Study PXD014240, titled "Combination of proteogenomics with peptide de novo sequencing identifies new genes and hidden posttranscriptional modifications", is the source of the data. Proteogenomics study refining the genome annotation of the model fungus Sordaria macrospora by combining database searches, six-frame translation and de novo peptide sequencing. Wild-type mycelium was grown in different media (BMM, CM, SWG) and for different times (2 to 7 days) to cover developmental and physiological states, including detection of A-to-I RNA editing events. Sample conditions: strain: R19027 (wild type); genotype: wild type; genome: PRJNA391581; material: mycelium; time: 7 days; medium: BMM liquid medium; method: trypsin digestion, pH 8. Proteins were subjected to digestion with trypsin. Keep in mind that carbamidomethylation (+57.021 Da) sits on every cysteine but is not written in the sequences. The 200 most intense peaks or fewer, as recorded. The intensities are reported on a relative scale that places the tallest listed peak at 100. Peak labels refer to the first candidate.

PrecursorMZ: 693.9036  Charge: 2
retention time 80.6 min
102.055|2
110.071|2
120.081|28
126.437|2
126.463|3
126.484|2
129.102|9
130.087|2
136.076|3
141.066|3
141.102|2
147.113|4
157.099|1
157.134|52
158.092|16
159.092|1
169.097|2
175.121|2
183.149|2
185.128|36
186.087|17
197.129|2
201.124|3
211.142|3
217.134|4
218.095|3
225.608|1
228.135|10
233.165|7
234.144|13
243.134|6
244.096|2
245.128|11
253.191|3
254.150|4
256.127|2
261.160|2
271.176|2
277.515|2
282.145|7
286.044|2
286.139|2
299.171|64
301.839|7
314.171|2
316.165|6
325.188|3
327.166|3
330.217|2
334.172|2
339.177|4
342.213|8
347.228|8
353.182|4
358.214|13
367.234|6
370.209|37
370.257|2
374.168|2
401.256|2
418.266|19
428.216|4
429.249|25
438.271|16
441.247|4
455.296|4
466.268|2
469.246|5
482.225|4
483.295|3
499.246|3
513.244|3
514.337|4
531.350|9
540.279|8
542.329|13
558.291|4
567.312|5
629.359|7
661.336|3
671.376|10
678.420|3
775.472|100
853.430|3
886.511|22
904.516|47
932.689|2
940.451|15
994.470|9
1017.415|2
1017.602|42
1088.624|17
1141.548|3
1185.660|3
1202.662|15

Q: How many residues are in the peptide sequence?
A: It has 13 residues.

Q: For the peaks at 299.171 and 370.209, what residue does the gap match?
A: The distance between the peaks is 71.038, which fits the residue mass of alanine (A), 71.037.

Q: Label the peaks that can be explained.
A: 147.11 y1; 234.14 y2; 347.23 y3; 418.27 y4; 531.35 y5; 678.42 y6; 775.47 y7; 904.52 y8; 1017.60 y9; 1088.62 y10; 1202.66 y11; 185.13 b2; 299.17 b3; 370.21 b4; 483.30 b5; 129.10 y1-H2O; 130.09 y1-NH3; 886.51 y8-H2O; 1185.66 y11-NH3; 282.15 b3-NH3; 353.18 b4-NH3; 466.27 b5-NH3; 157.13 a2; 271.18 a3; 342.21 a4; 455.30 a5; 158.09 int. NA-CO; 186.09 int. NA; 201.12 int. LS; 217.13 int. PF-CO; 228.14 int. LN; 233.17 int. FI-CO; 243.13 int. LE; 245.13 int. PF; 261.16 int. FI; 314.17 int. ALE; 358.21 int. PFI; 428.22 int. NALE; 429.25 int. PFIA; 102.06 immonium E; 120.08 immonium F

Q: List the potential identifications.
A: ALNALEPFIALSK, high

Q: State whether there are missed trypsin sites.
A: Zero.

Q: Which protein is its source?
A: PCI domain-containing protein (SMACR_01611, A0A8S8ZZ57), residues 6 to 18.